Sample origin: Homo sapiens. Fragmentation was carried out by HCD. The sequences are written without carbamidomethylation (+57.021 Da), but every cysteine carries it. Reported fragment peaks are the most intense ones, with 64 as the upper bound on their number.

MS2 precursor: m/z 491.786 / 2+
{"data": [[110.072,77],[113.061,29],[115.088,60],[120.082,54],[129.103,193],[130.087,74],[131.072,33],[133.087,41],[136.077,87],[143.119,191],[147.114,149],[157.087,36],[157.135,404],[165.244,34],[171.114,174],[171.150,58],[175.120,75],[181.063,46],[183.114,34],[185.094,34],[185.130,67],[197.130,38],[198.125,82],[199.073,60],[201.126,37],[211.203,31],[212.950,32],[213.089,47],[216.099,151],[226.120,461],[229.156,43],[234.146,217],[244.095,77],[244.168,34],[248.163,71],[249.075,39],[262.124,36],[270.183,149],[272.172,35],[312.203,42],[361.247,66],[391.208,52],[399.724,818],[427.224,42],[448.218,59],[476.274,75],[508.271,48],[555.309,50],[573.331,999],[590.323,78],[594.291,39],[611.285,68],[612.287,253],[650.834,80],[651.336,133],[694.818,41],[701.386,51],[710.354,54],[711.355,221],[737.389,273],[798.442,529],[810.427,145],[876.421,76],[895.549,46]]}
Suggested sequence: AIPQPDLTK (confidence 99%)
Modified residues: none
Matched intensity: 53%
Backbone bonds with an ion: 7 of 8
Protein: Poly(rC)-binding protein 2 (PCBP2, Q15366)
Taxon: Homo sapiens
Order not shown by the fragments: A1-I2
Annotation:
m/z 129.103: y1-H2O
m/z 130.087: y1-NH3
m/z 147.114: y1
m/z 157.135: a2
m/z 185.094: PD-CO internal
m/z 185.130: b2
m/z 198.125: PQ-CO internal
m/z 213.089: PD internal
m/z 226.120: PQ internal
m/z 248.163: y2
m/z 361.247: y3
m/z 391.208: y7-NH3^2
m/z 399.724: y7^2
m/z 427.224: PDLT internal
m/z 476.274: y4
m/z 573.331: y5
m/z 701.386: y6
m/z 798.442: y7